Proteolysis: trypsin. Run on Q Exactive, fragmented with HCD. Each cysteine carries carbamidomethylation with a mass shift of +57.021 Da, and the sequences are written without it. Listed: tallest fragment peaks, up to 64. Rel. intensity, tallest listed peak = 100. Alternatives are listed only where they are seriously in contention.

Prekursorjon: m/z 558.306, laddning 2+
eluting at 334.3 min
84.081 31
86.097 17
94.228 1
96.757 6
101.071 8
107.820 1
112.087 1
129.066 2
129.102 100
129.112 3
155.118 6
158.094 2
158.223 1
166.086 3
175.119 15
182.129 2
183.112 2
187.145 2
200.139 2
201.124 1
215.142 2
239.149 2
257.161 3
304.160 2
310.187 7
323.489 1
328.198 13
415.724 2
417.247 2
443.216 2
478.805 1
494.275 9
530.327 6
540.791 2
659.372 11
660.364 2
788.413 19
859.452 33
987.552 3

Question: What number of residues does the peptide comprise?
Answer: Length: 10 residues.

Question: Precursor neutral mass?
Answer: In daltons, 1114.597, from (m/z − 1.00728) × 2.

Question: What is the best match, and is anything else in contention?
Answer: GAKAEEILER
Probability: 99%

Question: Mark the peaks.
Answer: y1 (175.119) | y2 (304.160) | y3 (417.247) | y4 (530.327) | y5 (659.372) | y6 (788.413) | y7 (859.452) | y8 (987.552) | y8^2 (494.275) | b2 (129.066) | b3 (257.161) | b4 (328.198) | y1-NH3 (158.094) | b3-H2O (239.149) | b4-H2O (310.187) | a2 (101.071) | int. AK (200.139) | int. AEEI (443.216) | imm. K-NH3 (84.081) | imm. L/I (86.097) | imm. R-NH3 (112.087) | imm. R (129.112)

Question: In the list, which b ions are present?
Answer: b2, b3 and b4.

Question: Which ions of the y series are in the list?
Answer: y1, y2, y3, y4, y5, y6, y7 and y8.

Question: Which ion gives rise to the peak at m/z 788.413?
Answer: The ion at m/z 788.413 is y6, corresponding to the last 6 residues (EEILER), charge 1+.